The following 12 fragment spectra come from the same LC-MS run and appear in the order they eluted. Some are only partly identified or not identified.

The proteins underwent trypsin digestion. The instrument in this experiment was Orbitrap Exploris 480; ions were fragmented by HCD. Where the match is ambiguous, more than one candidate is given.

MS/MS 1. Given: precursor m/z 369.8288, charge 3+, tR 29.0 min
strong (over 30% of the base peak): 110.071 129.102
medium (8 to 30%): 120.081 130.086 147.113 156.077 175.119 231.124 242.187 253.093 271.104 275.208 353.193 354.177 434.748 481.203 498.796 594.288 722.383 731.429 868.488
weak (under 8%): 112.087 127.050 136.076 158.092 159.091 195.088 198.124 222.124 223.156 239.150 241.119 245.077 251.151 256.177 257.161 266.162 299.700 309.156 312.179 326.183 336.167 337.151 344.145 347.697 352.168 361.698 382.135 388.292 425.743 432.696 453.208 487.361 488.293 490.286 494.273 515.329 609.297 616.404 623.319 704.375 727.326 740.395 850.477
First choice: GDAHGGDWHR, probability 0.55
Ion assignments:
imm. H 110.071
imm. R-NH3 112.087
y1-NH3 158.092
imm. W 159.091
y1 175.119
y3-NH3(2+) 241.119
y2 312.179
y7(2+) 432.696
y6 727.326

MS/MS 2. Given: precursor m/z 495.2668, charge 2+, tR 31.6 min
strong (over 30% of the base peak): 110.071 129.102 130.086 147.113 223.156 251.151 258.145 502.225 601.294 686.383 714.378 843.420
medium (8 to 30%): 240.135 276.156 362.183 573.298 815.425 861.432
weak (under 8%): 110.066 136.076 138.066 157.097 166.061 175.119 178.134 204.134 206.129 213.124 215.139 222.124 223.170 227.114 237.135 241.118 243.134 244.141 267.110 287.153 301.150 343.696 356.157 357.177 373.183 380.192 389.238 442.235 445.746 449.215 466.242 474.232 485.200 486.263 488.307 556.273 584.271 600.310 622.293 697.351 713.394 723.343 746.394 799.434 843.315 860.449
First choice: SREEVIEK, probability 0.99
Theoretical neutral mass: 988.5189 Da | Backbone bonds with an ion: 6 of 7 | Residues the ladder does not order: S1-R2
Ion assignments:
y1-H2O 129.102
y1-NH3 130.086
y1 147.113
internal IE-CO 215.139
b2-NH3 227.114
internal IE 243.134
b2 244.141
y2-H2O 258.145
y2 276.156
b5(2+) 301.150
b3-NH3 356.157
b3 373.183
y3 389.238
a4 474.232
b4-NH3 485.200
prec-H2O(2+) 486.263
y4 488.307
b4 502.225
a5 573.298
b5-NH3 584.271
b5 601.294
a6 686.383
b6-NH3 697.351
b6 714.378
y6 746.394
a7 815.425
b7 843.420

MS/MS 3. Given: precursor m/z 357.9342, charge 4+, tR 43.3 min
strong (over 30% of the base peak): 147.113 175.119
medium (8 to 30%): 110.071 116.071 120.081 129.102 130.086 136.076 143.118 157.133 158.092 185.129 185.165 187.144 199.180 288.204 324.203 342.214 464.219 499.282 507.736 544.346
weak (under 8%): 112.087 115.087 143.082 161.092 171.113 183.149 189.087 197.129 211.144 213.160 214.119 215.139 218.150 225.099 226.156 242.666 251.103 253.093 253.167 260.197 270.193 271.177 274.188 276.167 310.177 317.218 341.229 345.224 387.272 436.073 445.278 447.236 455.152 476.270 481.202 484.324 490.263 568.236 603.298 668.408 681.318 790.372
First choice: STIISHDDIHYK, probability 0.99
Theoretical neutral mass: 1427.7045 Da | Backbone bonds with an ion: 7 of 11 | Residues the ladder does not order: S1-T2, D7-I9
Ion assignments:
imm. H 110.071
y1-H2O 129.102
y1-NH3 130.086
imm. Y 136.076
y1 147.113
a2 161.092
b2 189.087
y2 310.177
y3 447.236
internal SHDD 455.152
y7(2+) 464.219
internal HDDI 481.202
y8(2+) 507.736
y6 790.372

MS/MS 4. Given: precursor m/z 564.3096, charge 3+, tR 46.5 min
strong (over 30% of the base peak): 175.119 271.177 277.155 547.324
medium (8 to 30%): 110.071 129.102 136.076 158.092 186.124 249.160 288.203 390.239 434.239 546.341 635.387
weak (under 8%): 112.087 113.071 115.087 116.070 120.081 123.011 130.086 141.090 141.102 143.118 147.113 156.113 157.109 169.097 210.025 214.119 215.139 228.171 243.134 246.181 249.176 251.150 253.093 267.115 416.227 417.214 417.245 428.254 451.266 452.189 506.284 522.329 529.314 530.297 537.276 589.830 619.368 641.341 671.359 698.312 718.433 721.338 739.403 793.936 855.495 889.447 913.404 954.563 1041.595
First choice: NVGELHSVHVIPRPH, probability 0.90
Theoretical neutral mass: 1689.9063 Da | Backbone bonds with an ion: 8 of 14 | Residues the ladder does not order: N1-V2, G3-L5, P12-H15
Ion assignments:
imm. H 110.071
imm. R-NH3 112.087
a2 186.124
b2 214.119
y7(2+) 428.254
y4 506.284
y10(2+) 589.830
y5 619.368
y6 718.433
y13(2+) 739.403
y7 855.495
y8 954.563
y9 1041.595

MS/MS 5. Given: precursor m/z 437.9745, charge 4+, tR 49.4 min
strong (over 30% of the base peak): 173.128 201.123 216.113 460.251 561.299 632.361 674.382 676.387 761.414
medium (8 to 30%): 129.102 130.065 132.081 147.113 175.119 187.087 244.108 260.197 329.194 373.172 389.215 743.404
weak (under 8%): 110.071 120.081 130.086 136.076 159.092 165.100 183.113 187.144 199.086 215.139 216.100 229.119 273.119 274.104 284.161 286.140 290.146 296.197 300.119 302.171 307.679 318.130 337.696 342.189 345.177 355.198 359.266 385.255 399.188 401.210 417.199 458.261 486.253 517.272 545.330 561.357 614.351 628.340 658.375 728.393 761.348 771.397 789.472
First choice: not identified

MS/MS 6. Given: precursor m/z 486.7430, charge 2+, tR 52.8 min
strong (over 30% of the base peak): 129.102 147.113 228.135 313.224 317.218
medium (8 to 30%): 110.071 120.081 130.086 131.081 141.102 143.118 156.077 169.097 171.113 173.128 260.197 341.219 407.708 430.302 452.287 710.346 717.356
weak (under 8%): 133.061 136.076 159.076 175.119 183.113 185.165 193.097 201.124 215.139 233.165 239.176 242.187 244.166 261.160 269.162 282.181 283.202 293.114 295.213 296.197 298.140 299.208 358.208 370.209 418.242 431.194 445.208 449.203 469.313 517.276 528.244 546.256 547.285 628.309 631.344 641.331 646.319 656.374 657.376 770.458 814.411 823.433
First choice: SAPAEFTLH, probability 0.95
Theoretical neutral mass: 971.4712 Da | Backbone bonds with an ion: 7 of 8 | Residues the ladder does not order: S1-A2
Ion assignments:
imm. H 110.071
imm. F 120.081
a2 131.081
y1 156.077
b2 159.076
a3 228.135
y2 269.162
internal PAE 298.140
y3 370.209
y7(2+) 407.708
internal PAEF 445.208
internal AEFT 449.203
y4 517.276
internal PAEFT 546.256
y5-H2O 628.309
y5 646.319
y6 717.356
y7 814.411

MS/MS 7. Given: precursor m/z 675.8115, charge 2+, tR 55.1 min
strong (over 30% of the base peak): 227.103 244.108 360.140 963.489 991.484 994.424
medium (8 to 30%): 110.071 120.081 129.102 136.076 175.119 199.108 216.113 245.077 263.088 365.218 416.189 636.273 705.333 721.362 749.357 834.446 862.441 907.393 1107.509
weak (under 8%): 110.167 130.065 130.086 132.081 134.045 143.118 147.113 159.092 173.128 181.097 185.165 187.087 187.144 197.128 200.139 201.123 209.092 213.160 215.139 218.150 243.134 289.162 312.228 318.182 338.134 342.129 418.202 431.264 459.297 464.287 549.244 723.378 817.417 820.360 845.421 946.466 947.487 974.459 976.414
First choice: GWISSDGVMENR, probability 0.99
Theoretical neutral mass: 1349.6034 Da | Backbone bonds with an ion: 9 of 11 | Residues the ladder does not order: G1-W2, G7-V8
Ion assignments:
imm. W 159.092
y1 175.119
a2 216.113
b2 244.108
y2 289.162
y3 418.202
y4 549.244
y6 705.333
y7 820.360
y8 907.393
y9-H2O 976.414
y9 994.424
y10 1107.509
Apparently also in the isolation window: RSGDYGLLEPED [z=2] - y1 134.045, y2 263.088, y3 360.140, b4 416.189, b6 636.273, b7 749.357, b8 862.441, b9 991.484

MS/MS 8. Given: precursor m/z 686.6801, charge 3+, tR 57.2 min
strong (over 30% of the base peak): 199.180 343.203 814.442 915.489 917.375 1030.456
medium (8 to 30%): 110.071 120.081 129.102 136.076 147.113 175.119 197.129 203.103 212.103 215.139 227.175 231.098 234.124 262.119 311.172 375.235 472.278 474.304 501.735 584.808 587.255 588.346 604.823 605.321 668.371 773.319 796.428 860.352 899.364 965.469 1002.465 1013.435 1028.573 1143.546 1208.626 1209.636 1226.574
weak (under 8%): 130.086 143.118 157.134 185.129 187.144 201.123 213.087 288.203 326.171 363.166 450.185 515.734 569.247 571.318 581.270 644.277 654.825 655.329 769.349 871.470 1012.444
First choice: NFTSHGESGLLTEPNVSLR, probability 0.99
Theoretical neutral mass: 2057.0178 Da | Backbone bonds with an ion: 16 of 18 | Residues the ladder does not order: N1-F2, S4-H5
Ion assignments:
imm. H 110.071
imm. F 120.081
y1 175.119
internal LT-CO 187.144
internal LT-H2O 197.129
internal LL-CO 199.180
internal SL 201.123
internal TE-CO 203.103
internal PN 212.103
internal TE-H2O 213.087
internal LT 215.139
internal LL 227.175
internal TE 231.098
a2 234.124
b2 262.119
y2 288.203
internal PNV 311.172
y6(2+) 343.203
b3 363.166
y3 375.235
b9-H2O(2+) 450.185
y4 474.304
b10(2+) 515.734
b5-H2O 569.247
y5-NH3 571.318
b5 587.255
y5 588.346
b6 644.277
y6-NH3 668.371
b7 773.319
y7-H2O 796.428
y7 814.442
b8 860.352
b9-H2O 899.364
y8 915.489
b9 917.375
a10 1002.465
b10-H2O 1012.444
b10-NH3 1013.435
y9 1028.573
b10 1030.456
b11 1143.546
b12-H2O 1226.574

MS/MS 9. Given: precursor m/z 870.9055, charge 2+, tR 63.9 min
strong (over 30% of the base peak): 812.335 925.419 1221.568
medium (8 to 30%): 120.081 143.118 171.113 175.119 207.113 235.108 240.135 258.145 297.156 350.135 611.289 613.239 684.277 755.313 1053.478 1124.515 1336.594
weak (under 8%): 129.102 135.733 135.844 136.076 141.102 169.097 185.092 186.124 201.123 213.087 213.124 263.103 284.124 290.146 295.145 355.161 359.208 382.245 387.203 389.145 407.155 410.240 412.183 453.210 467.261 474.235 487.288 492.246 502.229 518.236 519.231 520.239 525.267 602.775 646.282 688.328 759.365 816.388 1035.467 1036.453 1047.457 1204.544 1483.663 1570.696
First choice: GISFDPAQLGAAC[+57.0215]YDR, probability 0.99
Theoretical neutral mass: 1739.7937 Da | Backbone bonds with an ion: 14 of 15 | Residues the ladder does not order: G1-I2
Ion assignments:
imm. F 120.081
imm. Y 136.076
internal PA-CO 141.102
a2 143.118
internal PA 169.097
b2 171.113
y1 175.119
internal DP-CO 185.092
internal IS 201.123
internal SF-CO 207.113
internal DP 213.087
internal SF 235.108
b3-H2O 240.135
b3 258.145
internal FD 263.103
internal DPA 284.124
y2 290.146
internal PAQ 297.156
internal SFD 350.135
b4-H2O 387.203
internal PAQL 410.240
internal DPAQ 412.183
y3 453.210
internal PAQLG 467.261
a5 492.246
b5-H2O 502.229
y9-H2O(2+) 518.236
b5 520.239
y11-NH3(2+) 602.775
y11(2+) 611.289
y4 613.239
y5 684.277
b7 688.328
y6 755.313
y7 812.335
b8 816.388
y8 925.419
y9-H2O 1035.467
y9-NH3 1036.453
y9 1053.478
y10 1124.515
y11-NH3 1204.544
y11 1221.568
y12 1336.594
y13 1483.663
y14 1570.696

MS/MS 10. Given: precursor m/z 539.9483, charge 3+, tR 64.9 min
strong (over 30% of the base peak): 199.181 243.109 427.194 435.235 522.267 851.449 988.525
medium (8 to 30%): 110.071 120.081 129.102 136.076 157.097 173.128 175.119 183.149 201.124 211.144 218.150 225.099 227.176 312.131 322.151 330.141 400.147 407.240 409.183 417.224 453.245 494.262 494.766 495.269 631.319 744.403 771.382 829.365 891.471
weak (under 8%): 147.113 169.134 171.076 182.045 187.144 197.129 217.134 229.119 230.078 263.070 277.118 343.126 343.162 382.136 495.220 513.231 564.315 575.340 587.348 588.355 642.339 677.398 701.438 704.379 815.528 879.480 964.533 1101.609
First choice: unassigned

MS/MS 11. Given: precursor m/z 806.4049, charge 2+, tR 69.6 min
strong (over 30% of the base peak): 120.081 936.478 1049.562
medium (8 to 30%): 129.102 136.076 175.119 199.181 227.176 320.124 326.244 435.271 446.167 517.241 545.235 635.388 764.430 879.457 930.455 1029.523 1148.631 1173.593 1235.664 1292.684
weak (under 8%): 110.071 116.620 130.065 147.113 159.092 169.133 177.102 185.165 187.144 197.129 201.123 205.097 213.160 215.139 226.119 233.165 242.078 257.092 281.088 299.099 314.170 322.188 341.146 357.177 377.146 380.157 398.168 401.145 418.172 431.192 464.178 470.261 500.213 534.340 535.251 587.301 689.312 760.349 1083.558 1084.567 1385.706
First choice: FGN[+0.9840]GSVLGDETVLFR, probability 0.99
Theoretical neutral mass: 1610.7940 Da | Backbone bonds with an ion: 13 of 14 | Residues the ladder does not order: F1-G2
Ion assignments:
imm. F 120.081
y1 175.119
a2 177.102
internal VL-CO 185.165
internal TV 201.123
b2 205.097
internal VL 213.160
b3 320.124
y2 322.188
b4 377.146
y3 435.271
b5-H2O 446.167
b5 464.178
y4 534.340
b6-H2O 545.235
y5 635.388
y6 764.430
y7 879.457
y8 936.478
y9 1049.562
y10 1148.631
y11 1235.664
y12 1292.684

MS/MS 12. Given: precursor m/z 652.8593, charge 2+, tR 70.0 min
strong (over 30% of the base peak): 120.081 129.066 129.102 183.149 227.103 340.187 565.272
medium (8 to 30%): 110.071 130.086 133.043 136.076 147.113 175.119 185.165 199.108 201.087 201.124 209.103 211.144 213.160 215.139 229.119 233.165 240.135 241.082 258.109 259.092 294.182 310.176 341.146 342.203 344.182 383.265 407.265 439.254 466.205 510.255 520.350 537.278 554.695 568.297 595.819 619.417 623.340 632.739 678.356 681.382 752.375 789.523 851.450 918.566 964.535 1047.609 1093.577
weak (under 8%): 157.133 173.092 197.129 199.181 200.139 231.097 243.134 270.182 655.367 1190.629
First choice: GAEEEGLVLIFK, probability 0.99
Theoretical neutral mass: 1303.7024 Da | Backbone bonds with an ion: 9 of 11 | Residues the ladder does not order: G1-A2, G6-L7
Ion assignments:
imm. F 120.081
b2 129.066
y1-H2O 129.102
y1-NH3 130.086
y1 147.113
b3 258.109
internal GLV 270.182
y2 294.182
internal GLVL 383.265
y3 407.265
y4 520.350
y5 619.417
y7 789.523
y8 918.566
y9 1047.609